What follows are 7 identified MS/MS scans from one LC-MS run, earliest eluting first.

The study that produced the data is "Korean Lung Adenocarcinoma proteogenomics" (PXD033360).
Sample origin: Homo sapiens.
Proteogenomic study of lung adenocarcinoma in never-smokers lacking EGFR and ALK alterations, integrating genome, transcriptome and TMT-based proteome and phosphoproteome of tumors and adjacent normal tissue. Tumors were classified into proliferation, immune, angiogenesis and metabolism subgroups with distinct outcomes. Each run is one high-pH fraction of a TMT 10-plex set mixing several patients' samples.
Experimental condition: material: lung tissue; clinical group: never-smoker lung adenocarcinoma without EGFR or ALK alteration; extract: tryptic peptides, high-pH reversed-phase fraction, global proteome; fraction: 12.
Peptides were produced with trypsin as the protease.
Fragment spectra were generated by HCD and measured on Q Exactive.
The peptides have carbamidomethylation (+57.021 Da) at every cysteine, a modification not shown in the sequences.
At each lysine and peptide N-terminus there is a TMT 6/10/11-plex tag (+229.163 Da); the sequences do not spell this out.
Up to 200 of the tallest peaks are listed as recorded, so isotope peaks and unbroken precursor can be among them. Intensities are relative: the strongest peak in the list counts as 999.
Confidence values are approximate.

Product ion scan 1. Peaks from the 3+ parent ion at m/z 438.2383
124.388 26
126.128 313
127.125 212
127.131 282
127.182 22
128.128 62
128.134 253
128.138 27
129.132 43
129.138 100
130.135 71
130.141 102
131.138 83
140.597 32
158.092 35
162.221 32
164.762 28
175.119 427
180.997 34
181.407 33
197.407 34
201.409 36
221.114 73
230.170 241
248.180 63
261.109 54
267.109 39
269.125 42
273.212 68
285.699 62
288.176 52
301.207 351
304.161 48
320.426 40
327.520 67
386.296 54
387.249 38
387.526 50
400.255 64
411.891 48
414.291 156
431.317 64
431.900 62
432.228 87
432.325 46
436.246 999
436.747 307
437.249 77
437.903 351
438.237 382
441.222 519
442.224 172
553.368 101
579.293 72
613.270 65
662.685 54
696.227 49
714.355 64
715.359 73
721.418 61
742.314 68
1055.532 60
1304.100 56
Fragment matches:
126.128 reporter
127.125 reporter
127.131 reporter
128.128 reporter
128.134 reporter
128.138 reporter
129.132 reporter
129.138 reporter
130.135 reporter
130.141 reporter
131.138 reporter
158.092 y1-NH3
175.119 y1
221.114 y3++
230.170 cleaved tag
267.109 internal HE
273.212 a1
285.699 b3++
301.207 b1
304.161 y2
386.296 a2
414.291 b2
431.900 precursor-H2O+++
432.228 precursor-NH3+++
436.246 b6++
436.747 b6++ M+1
437.249 b6++ M+2
437.903 precursor+++
438.237 precursor+++ M+1
441.222 y3
442.224 y3 M+1
553.368 b3-NH3
613.270 y5
742.314 y6
Call: ALREGDHER with an M+1 precursor (confident)

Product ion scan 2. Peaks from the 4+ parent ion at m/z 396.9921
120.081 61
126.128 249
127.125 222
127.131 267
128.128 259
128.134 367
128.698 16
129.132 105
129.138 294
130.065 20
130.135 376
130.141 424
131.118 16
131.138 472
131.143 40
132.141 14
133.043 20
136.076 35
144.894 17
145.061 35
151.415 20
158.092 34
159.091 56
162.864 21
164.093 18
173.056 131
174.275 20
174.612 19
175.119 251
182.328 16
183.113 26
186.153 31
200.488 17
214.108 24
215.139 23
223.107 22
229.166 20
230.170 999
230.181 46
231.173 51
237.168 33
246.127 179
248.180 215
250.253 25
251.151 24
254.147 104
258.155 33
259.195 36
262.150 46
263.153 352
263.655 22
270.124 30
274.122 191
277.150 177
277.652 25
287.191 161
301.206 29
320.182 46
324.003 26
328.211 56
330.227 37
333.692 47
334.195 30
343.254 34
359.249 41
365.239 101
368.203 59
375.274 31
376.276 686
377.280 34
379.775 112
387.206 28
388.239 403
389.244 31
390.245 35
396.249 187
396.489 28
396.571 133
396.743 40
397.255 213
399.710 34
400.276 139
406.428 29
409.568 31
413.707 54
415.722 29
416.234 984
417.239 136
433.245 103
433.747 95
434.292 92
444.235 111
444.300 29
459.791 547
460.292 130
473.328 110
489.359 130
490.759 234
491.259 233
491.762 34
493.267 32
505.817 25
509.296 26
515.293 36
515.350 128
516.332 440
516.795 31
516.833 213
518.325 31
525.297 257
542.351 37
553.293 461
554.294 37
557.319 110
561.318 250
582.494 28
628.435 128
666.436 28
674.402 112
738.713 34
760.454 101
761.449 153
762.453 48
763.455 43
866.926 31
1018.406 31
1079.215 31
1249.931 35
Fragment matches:
126.128 reporter
127.125 reporter
127.131 reporter
128.128 reporter
128.134 reporter
129.132 reporter
129.138 reporter
130.135 reporter
130.141 reporter
131.138 reporter
131.143 reporter
132.141 reporter M+1
133.043 imm C(cam)
230.170 cleaved tag
231.173 cleaved tag M+1
246.127 internal IC-CO
251.151 internal HI
259.195 a1
274.122 internal IC
277.150 b3++
277.652 b3++ M+1
287.191 b1
333.692 b4++
334.195 b4++ M+1
359.249 y1-NH3
376.276 y1
377.280 y1 M+1
379.775 y4++
387.206 internal ICL
388.239 a2
389.244 a2 M+1
390.245 y7+++
396.743 precursor++++
413.707 b5++
416.234 b2
417.239 b2 M+1
459.791 y5++
460.292 y5++ M+1
515.350 y2-NH3
516.332 y6++
516.833 y6++ M+1
525.297 a3
553.293 b3
554.294 b3 M+1
628.435 y3-NH3
Call: GEHICLIRK with an M+1 precursor (confident)

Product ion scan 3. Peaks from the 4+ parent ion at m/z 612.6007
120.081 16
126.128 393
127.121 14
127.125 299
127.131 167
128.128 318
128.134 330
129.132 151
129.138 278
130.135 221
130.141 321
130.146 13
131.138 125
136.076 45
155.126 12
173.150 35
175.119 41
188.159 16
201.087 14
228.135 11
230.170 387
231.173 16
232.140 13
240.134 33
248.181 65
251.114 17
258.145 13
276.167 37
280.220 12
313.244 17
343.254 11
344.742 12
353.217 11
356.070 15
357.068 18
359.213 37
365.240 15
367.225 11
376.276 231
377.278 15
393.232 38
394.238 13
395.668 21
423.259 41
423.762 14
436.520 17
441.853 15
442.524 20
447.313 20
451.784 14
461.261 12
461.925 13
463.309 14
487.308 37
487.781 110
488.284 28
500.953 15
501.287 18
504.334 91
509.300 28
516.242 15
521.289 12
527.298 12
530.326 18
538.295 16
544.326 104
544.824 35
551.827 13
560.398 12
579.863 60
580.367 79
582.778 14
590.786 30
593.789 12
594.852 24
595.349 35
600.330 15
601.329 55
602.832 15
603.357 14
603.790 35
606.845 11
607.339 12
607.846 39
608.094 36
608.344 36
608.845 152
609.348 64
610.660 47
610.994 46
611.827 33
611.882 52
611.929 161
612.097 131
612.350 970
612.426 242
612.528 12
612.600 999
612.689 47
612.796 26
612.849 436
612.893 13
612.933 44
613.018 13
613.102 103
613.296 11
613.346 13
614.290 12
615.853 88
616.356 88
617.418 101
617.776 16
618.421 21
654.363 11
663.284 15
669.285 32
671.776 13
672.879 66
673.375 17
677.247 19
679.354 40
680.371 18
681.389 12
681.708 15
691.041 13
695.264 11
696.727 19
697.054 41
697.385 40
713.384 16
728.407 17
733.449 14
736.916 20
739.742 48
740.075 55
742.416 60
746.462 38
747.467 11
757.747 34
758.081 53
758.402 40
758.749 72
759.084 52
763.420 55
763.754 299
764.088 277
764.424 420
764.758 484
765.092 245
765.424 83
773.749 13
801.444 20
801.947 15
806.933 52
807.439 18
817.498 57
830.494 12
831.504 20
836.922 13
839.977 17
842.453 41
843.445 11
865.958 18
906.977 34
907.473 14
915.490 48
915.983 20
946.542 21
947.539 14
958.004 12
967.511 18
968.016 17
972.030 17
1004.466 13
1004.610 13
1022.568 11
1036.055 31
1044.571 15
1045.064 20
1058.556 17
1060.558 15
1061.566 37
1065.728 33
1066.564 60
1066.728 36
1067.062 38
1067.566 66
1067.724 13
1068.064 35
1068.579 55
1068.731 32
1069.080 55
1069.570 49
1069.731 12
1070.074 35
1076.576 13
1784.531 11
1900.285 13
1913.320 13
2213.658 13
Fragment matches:
126.128 reporter
127.121 reporter
127.125 reporter
127.131 reporter
128.128 reporter
128.134 reporter
129.132 reporter
129.138 reporter
130.135 reporter
130.141 reporter
130.146 reporter
131.138 reporter
201.087 internal EA
230.170 cleaved tag
231.173 cleaved tag M+1
359.213 b1
376.276 y1
377.278 y1 M+1
423.259 b3++
423.762 b3++ M+1
487.308 y2-NH3
487.781 b4++
488.284 b4++ M+1
500.953 b8+++
501.287 b8+++ M+1
504.334 y2
544.326 b5++
544.824 b5++ M+1
551.827 y7++
600.330 b6-NH3++
606.845 y8-H2O++
607.339 y8-NH3++
607.846 precursor-H2O++++
608.094 precursor-NH3++++
608.344 precursor-NH3++++ M+1
608.845 b6++
609.348 b6++ M+1
610.660 b11+++
610.994 b11+++ M+1
612.350 precursor++++
612.600 precursor++++ M+1
612.849 precursor++++ M+2
615.853 y8++
616.356 y8++ M+1
617.418 y3
618.421 y3 M+1
672.879 b7++
673.375 b7++ M+1
680.371 y9++
691.041 b13+++
696.727 y13+++
728.407 y10-NH3++
736.916 y10++
742.416 b8-NH3++
746.462 y4
747.467 y4 M+1
801.444 y11++
801.947 y11++ M+1
806.933 b9-NH3++
807.439 b9-NH3++ M+1
817.498 y5
842.453 b10-NH3++
865.958 y12++
906.977 b11-NH3++
907.473 b11-NH3++ M+1
915.490 b11++
946.542 y6
947.539 y6 M+1
972.030 b12++
1036.055 b13++
Call: EKEELEQREAELQK with an M+1 precursor (confident)

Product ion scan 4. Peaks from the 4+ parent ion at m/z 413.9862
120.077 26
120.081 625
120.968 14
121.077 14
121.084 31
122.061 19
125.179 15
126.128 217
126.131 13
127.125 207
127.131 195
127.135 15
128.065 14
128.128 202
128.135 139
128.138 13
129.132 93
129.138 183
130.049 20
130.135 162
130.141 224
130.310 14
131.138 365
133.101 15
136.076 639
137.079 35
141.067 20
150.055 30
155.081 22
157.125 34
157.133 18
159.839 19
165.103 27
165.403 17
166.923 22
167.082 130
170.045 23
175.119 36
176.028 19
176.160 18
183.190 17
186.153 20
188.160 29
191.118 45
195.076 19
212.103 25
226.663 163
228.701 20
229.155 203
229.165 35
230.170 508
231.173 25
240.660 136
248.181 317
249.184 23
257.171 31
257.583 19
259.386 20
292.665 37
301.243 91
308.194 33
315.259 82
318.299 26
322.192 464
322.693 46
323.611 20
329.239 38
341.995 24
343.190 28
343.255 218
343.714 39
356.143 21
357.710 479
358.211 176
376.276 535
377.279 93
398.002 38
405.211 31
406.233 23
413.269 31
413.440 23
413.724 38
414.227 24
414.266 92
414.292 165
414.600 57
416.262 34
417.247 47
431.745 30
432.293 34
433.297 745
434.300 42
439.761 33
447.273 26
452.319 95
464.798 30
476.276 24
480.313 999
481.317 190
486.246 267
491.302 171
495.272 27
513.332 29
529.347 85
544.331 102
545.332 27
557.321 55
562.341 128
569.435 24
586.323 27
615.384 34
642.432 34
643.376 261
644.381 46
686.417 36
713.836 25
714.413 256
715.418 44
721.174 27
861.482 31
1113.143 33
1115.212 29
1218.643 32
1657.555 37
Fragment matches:
120.081 imm F
121.084 imm F M+1
126.128 reporter
126.131 reporter
127.125 reporter
127.131 reporter
127.135 reporter
128.128 reporter
128.135 reporter
128.138 reporter
129.132 reporter
129.138 reporter
130.135 reporter
130.141 reporter
131.138 reporter
136.076 imm Y
137.079 imm Y M+1
230.170 cleaved tag
231.173 cleaved tag M+1
240.660 b2++
315.259 a1
322.192 b3++
322.693 b3++ M+1
343.255 b1
357.710 b4++
358.211 b4++ M+1
376.276 y1
377.279 y1 M+1
433.297 y2
434.300 y2 M+1
452.319 a2
480.313 b2
481.317 b2 M+1
495.272 b6++
544.331 y3-H2O
545.332 y3-H2O M+1
562.341 y3
615.384 a3
643.376 b3
644.381 b3 M+1
686.417 a4
714.413 b4
715.418 b4 M+1
861.482 b5
Call: LHYAFQTEGK with an M+1 precursor (confident)

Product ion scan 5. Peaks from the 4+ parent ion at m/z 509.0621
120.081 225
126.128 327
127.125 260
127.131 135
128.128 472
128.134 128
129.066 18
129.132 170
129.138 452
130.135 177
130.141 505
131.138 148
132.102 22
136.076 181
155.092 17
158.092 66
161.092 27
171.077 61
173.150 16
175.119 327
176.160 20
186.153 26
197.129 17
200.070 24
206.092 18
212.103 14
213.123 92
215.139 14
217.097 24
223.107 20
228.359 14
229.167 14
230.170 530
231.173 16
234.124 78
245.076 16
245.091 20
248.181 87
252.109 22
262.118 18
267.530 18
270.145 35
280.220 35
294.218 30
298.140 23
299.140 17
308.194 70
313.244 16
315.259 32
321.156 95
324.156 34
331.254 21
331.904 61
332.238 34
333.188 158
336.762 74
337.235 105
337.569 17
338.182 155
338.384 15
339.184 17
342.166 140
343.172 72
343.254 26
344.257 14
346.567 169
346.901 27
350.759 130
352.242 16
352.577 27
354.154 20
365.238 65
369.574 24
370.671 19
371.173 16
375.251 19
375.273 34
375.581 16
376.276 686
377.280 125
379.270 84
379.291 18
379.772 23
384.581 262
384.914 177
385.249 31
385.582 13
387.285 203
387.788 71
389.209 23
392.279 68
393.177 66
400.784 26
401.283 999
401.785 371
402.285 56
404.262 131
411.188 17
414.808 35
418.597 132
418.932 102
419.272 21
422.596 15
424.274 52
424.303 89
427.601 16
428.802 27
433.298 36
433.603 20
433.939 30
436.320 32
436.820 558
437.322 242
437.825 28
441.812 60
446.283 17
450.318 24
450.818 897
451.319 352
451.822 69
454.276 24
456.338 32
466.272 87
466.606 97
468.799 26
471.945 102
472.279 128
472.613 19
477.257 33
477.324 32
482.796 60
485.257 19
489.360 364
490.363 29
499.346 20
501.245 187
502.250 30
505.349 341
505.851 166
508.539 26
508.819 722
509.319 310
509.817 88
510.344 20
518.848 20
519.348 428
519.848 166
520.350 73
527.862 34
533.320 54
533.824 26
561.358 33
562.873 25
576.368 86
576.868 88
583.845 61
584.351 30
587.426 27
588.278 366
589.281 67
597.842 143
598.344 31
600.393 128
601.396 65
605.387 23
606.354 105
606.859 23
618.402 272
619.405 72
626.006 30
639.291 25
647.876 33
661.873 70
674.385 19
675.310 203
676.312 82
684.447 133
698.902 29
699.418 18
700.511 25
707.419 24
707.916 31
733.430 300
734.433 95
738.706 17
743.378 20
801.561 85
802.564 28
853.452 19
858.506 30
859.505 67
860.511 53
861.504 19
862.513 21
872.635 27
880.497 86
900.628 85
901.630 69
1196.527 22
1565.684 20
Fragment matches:
120.081 imm F
126.128 reporter
127.125 reporter
127.131 reporter
128.128 reporter
128.134 reporter
129.132 reporter
129.138 reporter
130.135 reporter
130.141 reporter
131.138 reporter
197.129 internal LT-H2O
215.139 internal LT
230.170 cleaved tag
231.173 cleaved tag M+1
234.124 internal NF-CO
245.076 internal DE
252.109 internal HN
262.118 internal NF
294.218 b1++
338.182 internal TVH
339.184 internal TVH M+1
346.567 b5+++
346.901 b5+++ M+1
350.759 b2++
376.276 y1
377.280 y1 M+1
384.581 b6+++
384.914 b6+++ M+1
385.249 b6+++ M+2
385.582 b6+++ M+3
392.279 b3-H2O++
401.283 b3++
401.785 b3++ M+1
402.285 b3++ M+2
433.603 b7+++
433.939 b7+++ M+1
441.812 b4-H2O++
450.818 b4++
451.319 b4++ M+1
451.822 b4++ M+2
471.945 b8+++
472.279 b8+++ M+1
472.613 b8+++ M+2
489.360 y2
490.363 y2 M+1
519.348 b5++
519.848 b5++ M+1
520.350 b5++ M+2
576.368 b6++
576.868 b6++ M+1
587.426 b1
600.393 y3-H2O
601.396 y3-H2O M+1
618.402 y3
619.405 y3 M+1
698.902 b8-NH3++
700.511 b2
707.419 b8++
707.916 b8++ M+1
733.430 y4
734.433 y4 M+1
801.561 b3
802.564 b3 M+1
872.635 a4
880.497 y5
900.628 b4
901.630 b4 M+1
Call: KLTVHNFDELK with an M+2 precursor (confident)

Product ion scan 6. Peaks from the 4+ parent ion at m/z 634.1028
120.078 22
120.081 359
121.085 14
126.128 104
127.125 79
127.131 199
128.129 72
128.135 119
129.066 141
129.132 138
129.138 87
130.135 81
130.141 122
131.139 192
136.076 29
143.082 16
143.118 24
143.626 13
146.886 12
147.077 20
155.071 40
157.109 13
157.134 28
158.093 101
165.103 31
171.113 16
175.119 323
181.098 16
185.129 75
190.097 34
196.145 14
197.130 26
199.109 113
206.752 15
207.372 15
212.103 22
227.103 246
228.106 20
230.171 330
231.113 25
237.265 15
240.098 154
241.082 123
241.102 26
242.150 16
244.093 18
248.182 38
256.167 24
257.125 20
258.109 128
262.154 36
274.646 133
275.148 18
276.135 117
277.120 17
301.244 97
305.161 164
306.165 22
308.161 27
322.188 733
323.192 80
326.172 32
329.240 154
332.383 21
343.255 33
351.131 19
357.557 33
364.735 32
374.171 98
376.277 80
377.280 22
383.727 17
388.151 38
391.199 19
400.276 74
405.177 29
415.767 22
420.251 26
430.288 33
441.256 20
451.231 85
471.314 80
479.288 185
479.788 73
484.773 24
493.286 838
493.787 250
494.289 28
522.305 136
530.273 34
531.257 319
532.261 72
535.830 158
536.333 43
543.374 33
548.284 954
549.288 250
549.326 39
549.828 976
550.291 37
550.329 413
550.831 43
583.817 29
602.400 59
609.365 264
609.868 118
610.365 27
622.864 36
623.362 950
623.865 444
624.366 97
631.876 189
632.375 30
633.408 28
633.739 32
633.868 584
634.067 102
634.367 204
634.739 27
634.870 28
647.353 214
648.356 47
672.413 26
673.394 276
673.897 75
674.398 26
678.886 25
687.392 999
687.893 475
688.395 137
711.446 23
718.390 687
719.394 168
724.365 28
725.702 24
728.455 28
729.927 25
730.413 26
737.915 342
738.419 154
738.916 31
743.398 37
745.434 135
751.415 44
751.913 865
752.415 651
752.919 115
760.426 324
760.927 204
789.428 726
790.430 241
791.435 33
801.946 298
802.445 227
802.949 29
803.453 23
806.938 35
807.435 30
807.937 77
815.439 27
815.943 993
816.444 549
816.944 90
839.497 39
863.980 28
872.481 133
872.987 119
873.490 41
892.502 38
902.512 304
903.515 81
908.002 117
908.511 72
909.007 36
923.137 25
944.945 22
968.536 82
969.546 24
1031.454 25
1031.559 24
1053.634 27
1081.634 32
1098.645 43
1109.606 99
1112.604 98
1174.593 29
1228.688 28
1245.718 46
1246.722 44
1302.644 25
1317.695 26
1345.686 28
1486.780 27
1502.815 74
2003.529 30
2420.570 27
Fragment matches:
120.081 imm F
121.085 imm F M+1
126.128 reporter
127.125 reporter
127.131 reporter
128.129 reporter
128.135 reporter
129.132 reporter
129.138 reporter
130.135 reporter
130.141 reporter
131.139 reporter
143.082 internal AA
143.118 internal AV-CO
157.109 y1-H2O
157.134 internal LA-CO
158.093 y1-NH3
171.113 internal AV
175.119 y1
185.129 internal LA
197.130 internal VP
199.109 internal PE-CO
227.103 internal PE
228.106 internal PE M+1
230.171 cleaved tag
240.098 internal QE-H2O
241.102 internal QE-H2O M+1
242.150 internal QL
256.167 internal LAA
258.109 internal QE
274.646 y4++
275.148 y4++ M+1
276.135 internal FQ
277.120 internal EF
301.244 a1
305.161 y2-NH3
306.165 y2-NH3 M+1
308.161 internal VPE-H2O
322.188 y2
323.192 y2 M+1
326.172 internal VPE
329.240 b1
364.735 b5++
374.171 internal PEF
400.276 b2
405.177 internal FQE
420.251 b6-NH3++
451.231 y3
471.314 b3
484.773 b7-NH3++
493.286 b7++
493.787 b7++ M+1
494.289 b7++ M+2
530.273 y4-H2O
531.257 y4-NH3
532.261 y4-NH3 M+1
548.284 y4
549.288 y4 M+1
549.828 b8++
550.291 y4 M+2
550.329 b8++ M+1
550.831 b8++ M+2
623.362 b9++
623.865 b9++ M+1
624.366 b9++ M+2
647.353 y5
648.356 y5 M+1
687.392 b10++
687.893 b10++ M+1
688.395 b10++ M+2
718.390 y6
719.394 y6 M+1
743.398 b11-NH3++
751.913 b11++
752.415 b11++ M+1
752.919 b11++ M+2
789.428 y7
790.430 y7 M+1
791.435 y7 M+2
806.938 b12-H2O++
807.435 b12-H2O++ M+1
815.943 b12++
816.444 b12++ M+1
816.944 b12++ M+2
839.497 b6-NH3
863.980 b13-NH3++
872.481 b13++
872.987 b13++ M+1
873.490 b13++ M+2
902.512 y8
903.515 y8 M+1
908.002 b14++
908.511 b14++ M+1
909.007 b14++ M+2
968.536 b7-NH3
969.546 b7-NH3 M+1
1098.645 b8
1228.688 b9-NH3
1245.718 b9
1246.722 b9 M+1
1502.815 b11
Call: VAATRQEIFQEQLAAVPEFR with an M+1 precursor (confident)

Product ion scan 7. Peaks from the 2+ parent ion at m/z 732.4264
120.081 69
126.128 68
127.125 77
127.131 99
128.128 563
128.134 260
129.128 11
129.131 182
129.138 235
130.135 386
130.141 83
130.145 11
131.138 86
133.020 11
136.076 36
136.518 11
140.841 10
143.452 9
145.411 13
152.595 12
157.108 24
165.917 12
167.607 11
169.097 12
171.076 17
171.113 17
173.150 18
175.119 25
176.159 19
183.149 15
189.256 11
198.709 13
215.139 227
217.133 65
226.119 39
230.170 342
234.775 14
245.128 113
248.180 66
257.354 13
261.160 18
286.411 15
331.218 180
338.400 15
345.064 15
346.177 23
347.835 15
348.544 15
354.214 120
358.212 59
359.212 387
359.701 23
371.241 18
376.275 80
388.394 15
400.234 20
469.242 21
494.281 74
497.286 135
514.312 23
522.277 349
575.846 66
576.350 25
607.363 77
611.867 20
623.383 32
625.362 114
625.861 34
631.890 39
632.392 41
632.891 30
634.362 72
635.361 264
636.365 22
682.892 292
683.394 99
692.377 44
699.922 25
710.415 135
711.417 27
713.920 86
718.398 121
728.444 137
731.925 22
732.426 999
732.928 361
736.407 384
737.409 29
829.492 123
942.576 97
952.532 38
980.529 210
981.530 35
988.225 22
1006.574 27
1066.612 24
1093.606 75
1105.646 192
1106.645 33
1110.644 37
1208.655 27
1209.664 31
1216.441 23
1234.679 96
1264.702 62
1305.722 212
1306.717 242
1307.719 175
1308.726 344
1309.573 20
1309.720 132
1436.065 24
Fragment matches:
120.081 imm F
126.128 reporter
127.125 reporter
127.131 reporter
128.128 reporter
128.134 reporter
129.128 reporter
129.131 reporter
129.138 reporter
130.135 reporter
130.141 reporter
130.145 reporter
131.138 reporter
136.076 imm Y
215.139 y2
217.133 internal PF-CO
230.170 cleaved tag
245.128 internal PF
261.160 internal FI
331.218 a1
346.177 internal TPF
354.214 y3-NH3
358.212 internal PFI
359.212 b1
371.241 y3
494.281 a2
514.312 internal PFIR
522.277 b2
607.363 a3
625.362 b8++
625.861 b8++ M+1
635.361 b3
636.365 b3 M+1
718.398 b4-H2O
728.444 y6
732.426 precursor++
732.928 precursor++ M+1
736.407 b4
737.409 b4 M+1
829.492 y7
942.576 y8
952.532 a6
980.529 b6
981.530 b6 M+1
1093.606 b7
1105.646 y9
1106.645 y9 M+1
Call: EYITPFIRPV (confident)